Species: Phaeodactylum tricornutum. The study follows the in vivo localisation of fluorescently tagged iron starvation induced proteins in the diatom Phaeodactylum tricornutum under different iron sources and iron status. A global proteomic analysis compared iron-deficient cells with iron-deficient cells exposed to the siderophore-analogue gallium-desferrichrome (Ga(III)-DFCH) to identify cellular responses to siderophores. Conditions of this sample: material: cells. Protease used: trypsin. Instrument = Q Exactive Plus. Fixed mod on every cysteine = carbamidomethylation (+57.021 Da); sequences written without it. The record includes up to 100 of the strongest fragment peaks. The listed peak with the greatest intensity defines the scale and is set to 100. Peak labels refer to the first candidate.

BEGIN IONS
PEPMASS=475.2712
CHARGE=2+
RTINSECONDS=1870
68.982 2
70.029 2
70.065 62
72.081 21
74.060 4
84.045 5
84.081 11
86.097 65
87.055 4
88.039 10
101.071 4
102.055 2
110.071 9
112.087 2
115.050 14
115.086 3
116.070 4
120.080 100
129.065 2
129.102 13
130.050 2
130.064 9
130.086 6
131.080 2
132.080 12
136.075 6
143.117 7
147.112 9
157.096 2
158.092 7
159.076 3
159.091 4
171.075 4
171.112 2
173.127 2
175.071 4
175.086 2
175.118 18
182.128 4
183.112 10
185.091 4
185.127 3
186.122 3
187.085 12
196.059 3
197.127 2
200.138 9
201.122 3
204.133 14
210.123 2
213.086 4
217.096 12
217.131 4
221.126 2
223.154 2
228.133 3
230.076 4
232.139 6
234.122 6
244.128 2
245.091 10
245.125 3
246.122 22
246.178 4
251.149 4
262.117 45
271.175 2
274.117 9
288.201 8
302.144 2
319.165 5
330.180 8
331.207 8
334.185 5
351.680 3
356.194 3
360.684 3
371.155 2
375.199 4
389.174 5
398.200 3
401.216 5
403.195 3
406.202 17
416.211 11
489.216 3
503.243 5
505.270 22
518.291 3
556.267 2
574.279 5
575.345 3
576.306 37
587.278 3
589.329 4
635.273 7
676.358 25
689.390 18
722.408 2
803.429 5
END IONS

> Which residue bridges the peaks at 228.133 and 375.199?
The interval measures 147.066 and matches phenylalanine (F), residue mass 147.068.

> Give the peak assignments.
* 147.112 = y1
* 246.178 = y2
* 575.345 = y5
* 722.408 = y6
* 228.133 = b2
* 375.199 = b3
* 803.429 = b7
* 129.102 = y1-H2O
* 130.086 = y1-NH3
* 210.123 = b2-H2O
* 587.278 = b5-H2O
* 101.071 = a1
* 200.138 = a2
* 72.081 = V immonium
* 74.060 = T immonium
* 84.045 = E-H2O immonium
* 84.081 = K-NH3 immonium
* 102.055 = E immonium
* 120.080 = F immonium

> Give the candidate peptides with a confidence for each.
QVFTEVVK
Estimated confidence: 0.95
Apparently also in the isolation window: FNIAVSGSR [z=2] - y1 175.118, b2 262.117, y4 406.202, y5 505.270, y6 576.306, y7 689.390